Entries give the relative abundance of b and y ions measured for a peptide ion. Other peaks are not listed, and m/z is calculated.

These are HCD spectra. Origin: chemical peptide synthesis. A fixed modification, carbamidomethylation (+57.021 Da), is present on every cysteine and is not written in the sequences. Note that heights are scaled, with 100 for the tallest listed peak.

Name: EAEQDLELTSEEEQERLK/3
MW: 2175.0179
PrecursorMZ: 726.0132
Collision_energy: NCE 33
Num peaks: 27
147.113 16 y1
201.087 37 b2
260.197 11 y2
330.130 5 b3
416.298 26 y3
466.246 7 y7^2+
530.767 8 y8^2+
545.341 19 y4
573.215 4 b5
574.283 38 y9^2+
624.807 80 y10^2+
673.399 33 y5
681.349 87 y11^2+
745.870 82 y12^2+
802.412 100 y13^2+
859.926 74 y14^2+
923.955 23 y15^2+
931.484 50 y7
988.476 19 y16^2+
1023.995 5 y17^2+
1029.474 3 b9
1060.527 35 y8
1147.559 94 y9
1248.607 94 y10
1361.691 40 y11
1490.733 13 y12
1718.844 4 y14

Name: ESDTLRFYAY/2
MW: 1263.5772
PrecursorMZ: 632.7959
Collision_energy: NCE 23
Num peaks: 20
182.081 100 y1
217.082 7 b2
253.118 67 y2
332.109 2 b3
416.182 6 y3
425.209 1 b7^2+
433.157 3 b4
506.740 10 b8^2+
542.259 29 b9^2+
546.241 2 b5
563.250 4 y4
702.342 7 b6
719.351 14 y5
832.435 10 y6
849.410 6 b7
933.483 6 y7
1012.473 25 b8
1048.510 10 y8
1083.510 31 b9
1135.542 2 y9

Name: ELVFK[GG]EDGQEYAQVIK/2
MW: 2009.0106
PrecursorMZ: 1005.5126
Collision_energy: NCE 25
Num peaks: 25
147.113 9 y1
243.134 34 b2
260.197 31 y2
342.202 40 b3
359.265 20 y3
487.324 24 y4
489.271 16 b4
558.361 16 y5
721.424 18 y6
731.409 27 b5
761.381 38 y12^2+
826.384 13 b13^2+
834.915 96 y13^2+
850.467 20 y7
875.918 21 b14^2+
884.449 28 y14^2+
932.460 12 b15^2+
975.478 12 b7
1035.547 34 y9
1150.574 58 y10
1160.558 12 b9
1279.616 100 y11
1521.754 22 y12
1523.701 10 b12
1668.823 16 y13

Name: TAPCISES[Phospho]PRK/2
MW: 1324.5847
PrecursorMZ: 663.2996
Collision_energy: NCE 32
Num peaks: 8
147.113 14 y1
173.092 23 b2
400.267 57 y3
567.265 9 y4
577.257 100 y9^2+
783.340 38 y6
896.424 33 y7
1153.507 24 y9